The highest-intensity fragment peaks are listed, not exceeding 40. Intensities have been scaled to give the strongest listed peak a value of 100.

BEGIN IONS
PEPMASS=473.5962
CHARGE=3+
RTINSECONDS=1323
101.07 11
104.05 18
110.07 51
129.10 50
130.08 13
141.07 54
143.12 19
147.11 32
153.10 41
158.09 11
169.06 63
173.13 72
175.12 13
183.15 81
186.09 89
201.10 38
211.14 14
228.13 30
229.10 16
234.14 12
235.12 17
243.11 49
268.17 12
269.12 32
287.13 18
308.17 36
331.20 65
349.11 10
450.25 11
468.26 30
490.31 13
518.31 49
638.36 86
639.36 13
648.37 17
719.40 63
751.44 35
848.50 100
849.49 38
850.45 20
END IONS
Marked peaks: immonium Q = 101.07, immonium H = 110.07, y1-18 = 129.10, y1-17 = 130.08, y1 = 147.11, a2 = 158.09, b2-17 = 169.06, internal-PI-28 = 183.15, b2 = 186.09, internal-PI = 211.14, y2 = 234.14, internal-HP = 235.12, b3 = 243.11, internal-PIG = 268.17, internal-GQT-18 = 269.12, internal-GQT = 287.13, internal-GIH = 308.17, y3 = 331.20, y4-18 = 450.25, y4 = 468.26, internal-PIGIH = 518.31, y6 = 638.36, y7 = 751.44, y8 = 848.50
Ranked matches:
1. ANGQTVPIGIHPSK - 0.99
PTMs: none; Chemical formula: C62H103N19O19; Monoisotopic mass: 1417.7678 Da; Precursor error: -0.7 ppm; Cleavages seen: 9 of 13; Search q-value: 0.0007

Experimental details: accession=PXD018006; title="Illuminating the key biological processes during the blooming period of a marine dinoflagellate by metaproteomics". Sample: Prorocentrum donghaiense. The sample: material: cells (field phytoplankton); setting: coastal sea, dinoflagellate bloom area; extract: tryptic peptides, high-pH reversed-phase fraction. The proteins were cleaved with trypsin. For these measurements the instrument was Q Exactive HF and fragmentation was done by HCD.